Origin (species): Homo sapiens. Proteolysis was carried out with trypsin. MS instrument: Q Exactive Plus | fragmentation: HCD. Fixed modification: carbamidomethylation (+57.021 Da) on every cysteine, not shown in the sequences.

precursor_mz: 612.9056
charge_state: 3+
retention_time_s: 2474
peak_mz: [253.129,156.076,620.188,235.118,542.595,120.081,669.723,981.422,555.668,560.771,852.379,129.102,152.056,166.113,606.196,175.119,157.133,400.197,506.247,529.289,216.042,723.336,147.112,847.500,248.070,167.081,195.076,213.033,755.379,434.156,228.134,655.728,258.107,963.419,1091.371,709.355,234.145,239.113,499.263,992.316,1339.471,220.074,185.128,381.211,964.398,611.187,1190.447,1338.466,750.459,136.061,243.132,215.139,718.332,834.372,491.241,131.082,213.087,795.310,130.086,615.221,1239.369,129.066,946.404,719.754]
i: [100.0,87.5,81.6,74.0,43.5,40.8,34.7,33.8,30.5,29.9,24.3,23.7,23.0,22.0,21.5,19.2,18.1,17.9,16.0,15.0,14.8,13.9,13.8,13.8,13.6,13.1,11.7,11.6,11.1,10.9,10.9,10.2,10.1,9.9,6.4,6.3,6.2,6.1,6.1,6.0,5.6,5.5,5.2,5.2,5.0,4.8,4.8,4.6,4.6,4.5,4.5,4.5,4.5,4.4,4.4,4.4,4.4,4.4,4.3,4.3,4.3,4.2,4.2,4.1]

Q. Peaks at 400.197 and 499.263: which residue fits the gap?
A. Observed difference: 99.066. Matching residue: valine (V). Residue mass: 99.068.

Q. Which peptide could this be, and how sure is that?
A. SCTHEHDY(ph)EVVFPH (confidence 99%)

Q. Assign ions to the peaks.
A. y1 (156.076), y2 (253.129), y3 (400.197), y4 (499.263), y12++ (795.310), b2 (248.070), b5 (615.221), b7++ (434.156), b8++ (555.668), b9 (1239.369), b9++ (620.188), b10++ (669.723), y2-H2O (235.118), y6-H2O (709.355), b9-H2O++ (611.187), a2 (220.074), int(TH) (239.113), imm. F (120.081), imm. Y(ph) (216.042)